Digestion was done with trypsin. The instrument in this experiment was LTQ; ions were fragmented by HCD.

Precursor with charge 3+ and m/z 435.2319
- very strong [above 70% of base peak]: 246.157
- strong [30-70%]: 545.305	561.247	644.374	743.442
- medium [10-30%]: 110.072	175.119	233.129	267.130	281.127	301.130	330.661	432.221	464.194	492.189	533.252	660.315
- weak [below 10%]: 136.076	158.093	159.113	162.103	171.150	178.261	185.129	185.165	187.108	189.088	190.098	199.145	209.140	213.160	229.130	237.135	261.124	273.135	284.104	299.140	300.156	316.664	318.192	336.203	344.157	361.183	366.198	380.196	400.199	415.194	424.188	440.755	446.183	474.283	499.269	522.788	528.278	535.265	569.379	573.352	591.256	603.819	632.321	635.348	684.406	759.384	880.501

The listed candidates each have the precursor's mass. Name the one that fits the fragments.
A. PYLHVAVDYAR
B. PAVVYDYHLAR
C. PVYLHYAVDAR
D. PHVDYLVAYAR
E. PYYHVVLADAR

Answer: E (PYYHVVLADAR). Ion matches (b and y): 4 for A, 3 for B, 4 for C, 3 for D and 18 for E.

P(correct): 0.99
Fragment annotation:
175.12  y1
246.16  y2
361.18  y3
432.22  y4
545.31  y5
644.37  y6
743.44  y7
880.50  y8
440.76  y8(2+)
603.82  y10(2+)
261.12  b2
424.19  b3
561.25  b4
281.13  b4(2+)
660.32  b5
330.66  b5(2+)
759.38  b6
380.20  b6(2+)
158.09  y1-NH3
229.13  y2-NH3
344.16  y3-NH3
415.19  y4-NH3
528.28  y5-NH3
233.13  a2
533.25  a4
632.32  a5
171.15  internal-VV-CO
185.13  internal-LA
185.17  internal-VL-CO
199.15  internal-VV
209.14  internal-HV-CO
213.16  internal-VL
237.14  internal-HV
273.14  internal-YH-CO
300.16  internal-LAD
301.13  internal-YH
336.20  internal-HVV
400.20  internal-YHV
464.19  internal-YYH
499.27  internal-YHVV
110.07  Imm-H
136.08  Imm-Y